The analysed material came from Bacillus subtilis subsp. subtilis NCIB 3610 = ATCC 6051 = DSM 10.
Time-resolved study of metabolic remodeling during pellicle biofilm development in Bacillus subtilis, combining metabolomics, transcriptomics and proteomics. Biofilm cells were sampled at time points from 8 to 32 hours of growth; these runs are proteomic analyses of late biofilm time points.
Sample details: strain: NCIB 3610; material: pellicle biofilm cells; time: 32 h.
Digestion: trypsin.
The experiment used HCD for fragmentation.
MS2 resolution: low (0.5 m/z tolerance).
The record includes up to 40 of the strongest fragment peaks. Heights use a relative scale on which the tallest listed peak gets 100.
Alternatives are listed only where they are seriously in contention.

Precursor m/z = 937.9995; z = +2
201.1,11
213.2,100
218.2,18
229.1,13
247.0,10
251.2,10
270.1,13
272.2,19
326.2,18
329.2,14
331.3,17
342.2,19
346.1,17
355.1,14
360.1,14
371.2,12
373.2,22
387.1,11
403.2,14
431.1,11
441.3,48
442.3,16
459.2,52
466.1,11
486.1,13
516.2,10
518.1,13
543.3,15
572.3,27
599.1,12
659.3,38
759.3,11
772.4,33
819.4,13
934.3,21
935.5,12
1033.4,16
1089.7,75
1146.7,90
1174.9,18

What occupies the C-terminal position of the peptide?
Residue: arginine (R).

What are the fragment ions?
272.2 [y2], 373.2 [y3], 486.1 [y4], 543.3 [y5], 819.4 [y7], 934.3 [y8], 1033.4 [y9], 1146.7 [y10], 270.1 [b3], 371.2 [b4], 355.1 [y3-H2O], 572.3 [a6], 935.5 [y8 isotope]

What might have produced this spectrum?
GLVTTQELVDEFGITPR [99%]

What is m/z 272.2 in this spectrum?
At m/z 272.2 the ion is y2, which denotes the last 2 residues (PR), charge 1+.

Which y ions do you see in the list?
y2, y3, y4, y5, y7, y8, y9 and y10.

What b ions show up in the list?
b3 and b4.

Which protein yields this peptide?
Uncharacterized HTH-type transcriptional regulator YtzE (ytzE, O32067), residues 23 to 39.